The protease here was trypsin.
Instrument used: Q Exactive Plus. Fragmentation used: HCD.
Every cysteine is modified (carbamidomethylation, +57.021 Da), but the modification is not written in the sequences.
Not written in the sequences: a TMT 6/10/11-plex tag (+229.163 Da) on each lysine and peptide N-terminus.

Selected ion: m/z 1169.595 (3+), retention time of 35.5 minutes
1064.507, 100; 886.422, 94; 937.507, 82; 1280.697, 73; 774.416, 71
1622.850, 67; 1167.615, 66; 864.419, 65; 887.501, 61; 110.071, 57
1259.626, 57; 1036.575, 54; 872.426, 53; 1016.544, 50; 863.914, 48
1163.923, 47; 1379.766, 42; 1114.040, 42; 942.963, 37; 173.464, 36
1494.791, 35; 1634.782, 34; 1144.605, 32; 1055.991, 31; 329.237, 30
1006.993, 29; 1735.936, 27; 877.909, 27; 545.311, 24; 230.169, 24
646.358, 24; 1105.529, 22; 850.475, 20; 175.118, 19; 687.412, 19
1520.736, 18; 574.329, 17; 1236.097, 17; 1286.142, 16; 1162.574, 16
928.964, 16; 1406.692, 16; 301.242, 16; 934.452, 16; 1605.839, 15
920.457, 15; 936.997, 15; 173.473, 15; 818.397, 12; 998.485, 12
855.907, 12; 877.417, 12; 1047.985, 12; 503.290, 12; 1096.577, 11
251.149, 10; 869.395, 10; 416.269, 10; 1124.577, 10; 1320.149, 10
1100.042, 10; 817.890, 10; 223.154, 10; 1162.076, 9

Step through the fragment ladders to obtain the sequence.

The precursor sits at m/z 1169.595 with charge 3+, so the neutral mass is 3505.763 Da.

y series, read from the C-terminus, starting from water plus a proton (19.018):
y1 175.118: +156.100 = R
y 503.290: +328.172 = residues not identified by this step
y 574.329: +71.039 = A
y 687.412: +113.083 = L/I
y 850.475: +163.063 = Y
y 937.507: +87.032 = S
y 1036.575: +99.068 = V
y 1167.615: +131.040 = M
y 1280.697: +113.082 = L/I
y 1379.766: +99.069 = V
y 1494.791: +115.025 = D
y 1622.850: +128.059 = Q
y 1735.936: +113.086 = L/I
Spacing between the final y ion and MH+: 1770.83 = residues not identified by this step

b series from the N-terminal end, starting value H+ (1.007):
b1 329.237: +328.230 = V with the terminal +229.16
b2 416.269: +87.032 = S
b3 545.311: +129.042 = E
b4 646.358: +101.047 = T
b5 774.416: +128.058 = Q
b6 887.501: +113.085 = L/I
b7 1016.544: +129.043 = E
b8 1144.605: +128.061 = Q
b9 1259.626: +115.021 = D
b10 1406.692: +147.066 = F
b11 1520.736: +114.044 = N
b12 1634.782: +114.046 = N

Given the precursor mass, the b ion at 1634.782 and the y ion at 1735.936 break bonds that are 137.06 apart: H

So far the sequence reads VSETQLEQDFNNHLQDVLMVSYLA[gap 328.172]R, with masses in place of the unread parts. Each L may be isoleucine.

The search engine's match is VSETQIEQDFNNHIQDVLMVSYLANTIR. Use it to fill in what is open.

The gap of 328.172 is NTI, calculated 328.175.
Whole peptide: calculated 3505.771 Da, measured 3505.763.

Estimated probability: 99%
Assignments:
imm H	110.071
y1	175.118
int(HI-CO)	223.154
tag ion	230.169
int(HI)	251.149
a1	301.242
b1	329.237
b2	416.269
y4	503.290
b3	545.311
y5	574.329
b4	646.358
y6	687.412
b5	774.416
y7	850.475
b13-H2O++	877.417
b13-NH3++	877.909
b13++	886.422
b6	887.501
b14-NH3++	934.452
y16++	936.997
y8	937.507
b14++	942.963
b15-NH3++	998.485
b15++	1006.993
b7	1016.544
y9	1036.575
b16-NH3++	1055.991
b16++	1064.507
b17-NH3++	1105.529
b17++	1114.040
y19++	1124.577
b8	1144.605
b18-NH3++	1162.076
b18-NH3++ M+1	1162.574
prec-NH3+++	1163.923
y10	1167.615
b19++	1236.097
b9	1259.626
y11	1280.697
b21-H2O++	1320.149
y12	1379.766
b10	1406.692
y13	1494.791
b11	1520.736
y14	1622.850
b12	1634.782
y15	1735.936